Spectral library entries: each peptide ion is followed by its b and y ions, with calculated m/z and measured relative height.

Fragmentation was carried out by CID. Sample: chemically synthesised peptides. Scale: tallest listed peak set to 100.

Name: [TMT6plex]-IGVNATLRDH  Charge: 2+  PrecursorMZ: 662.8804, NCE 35
343.254	5	b1
400.276	3	b2
499.344	4	b3
527.832	13	b8++
540.289	1	y4
585.346	100	b9++
613.387	3	b4
641.337	3	y5
684.424	2	b5
712.374	1	y6
785.472	3	b6
826.417	4	y7
898.556	3	b7
925.485	1	y8
982.506	9	y9
1169.684	5	b9

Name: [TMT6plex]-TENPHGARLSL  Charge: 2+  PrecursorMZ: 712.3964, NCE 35
331.218	21	b1
332.218	2	y3
377.222	2	y7++
404.711	9	b5++
433.222	16	b6++
460.260	77	b2
468.740	23	b7++
488.319	9	y4
547.291	70	y10++
559.356	12	y5
574.303	98	b3
603.333	35	b9++
616.378	49	y6
646.849	79	b10++
671.356	14	b4
753.437	14	y7
808.415	40	b5
850.489	100	y8
865.437	12	b6
936.474	12	b7
964.532	98	y9
1093.575	28	y10

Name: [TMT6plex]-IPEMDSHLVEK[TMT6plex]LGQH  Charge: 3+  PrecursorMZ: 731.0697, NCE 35
341.157	5	y3
343.254	82	b1
406.253	5	y5++
454.241	14	y4
520.309	64	y7++
569.350	14	b3
576.851	36	y8++
626.334	18	b9++
645.380	14	y9++
688.896	64	y10++
690.855	18	b10++
700.390	5	b4
811.499	23	y5
815.417	55	b5
869.484	50	b11++
902.449	32	b6
924.977	82	y14++
926.026	64	b12++
940.541	32	y6
954.537	27	b13++
1018.566	100	b14++
1039.610	41	y7
1152.694	9	y8

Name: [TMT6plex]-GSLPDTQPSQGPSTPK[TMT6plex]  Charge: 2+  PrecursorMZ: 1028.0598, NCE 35
374.224	13	b2
376.276	11	y1
473.328	77	y2
487.308	38	b3
564.317	2	y9++
574.376	4	y3
584.361	2	b4
661.408	7	y4
678.870	3	y11++
699.387	86	b5
758.461	20	y5
784.910	9	y13++
800.435	20	b6
815.482	35	y6
841.452	2	y14++
884.968	4	y15++
928.494	67	b7
943.541	8	y7
1030.573	2	y8
1112.578	7	b9
1127.626	100	y9
1240.637	23	b10
1255.684	4	y10
1297.659	11	b11
1356.732	52	y11
1394.711	1	b12
1471.759	2	y12
1481.743	3	b13
1568.812	35	y13
1582.791	23	b14
1679.844	1	b15
1681.896	2	y14
1768.928	2	y15

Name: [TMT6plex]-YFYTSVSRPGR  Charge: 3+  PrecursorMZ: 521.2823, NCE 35
175.119	7	y1
243.151	1	y4++
286.667	1	y5++
329.193	22	y3
336.201	2	y6++
379.717	7	y7++
393.234	10	b1
430.241	5	y8++
485.294	3	y4
511.773	13	y9++
540.302	25	b2
572.326	7	y5
585.307	18	y10++
617.327	23	b8++
665.853	1	b9++
671.395	2	y6
694.364	28	b10++
703.365	100	b3
758.427	4	y7
804.413	9	b4
859.474	2	y8
891.445	12	b5
990.513	2	b6
1077.545	2	b7

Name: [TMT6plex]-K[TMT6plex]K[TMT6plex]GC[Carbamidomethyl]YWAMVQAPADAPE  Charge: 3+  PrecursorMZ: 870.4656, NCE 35
245.113	1	y2
581.373	1	b4++
587.428	1	b1
599.267	7	y6
670.304	2	y7
755.944	2	b6++
791.463	4	b7++
798.363	1	y8
856.983	3	b8++
906.517	10	b9++
970.546	24	b10++
1006.065	65	b11++
1011.984	1	y16++
1090.110	7	b13++
1147.623	21	b14++
1183.142	100	b15++

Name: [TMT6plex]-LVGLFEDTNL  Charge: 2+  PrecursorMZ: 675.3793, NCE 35
246.145	14	y2
343.254	20	b1
347.193	7	y3
442.323	38	b2
462.219	14	y4
499.344	6	b3
591.262	23	y5
612.428	100	b4
738.330	21	y6
759.497	75	b5
888.539	65	b6
908.436	13	y8
1003.566	35	b7
1007.504	7	y9
1104.614	44	b8
1218.657	4	b9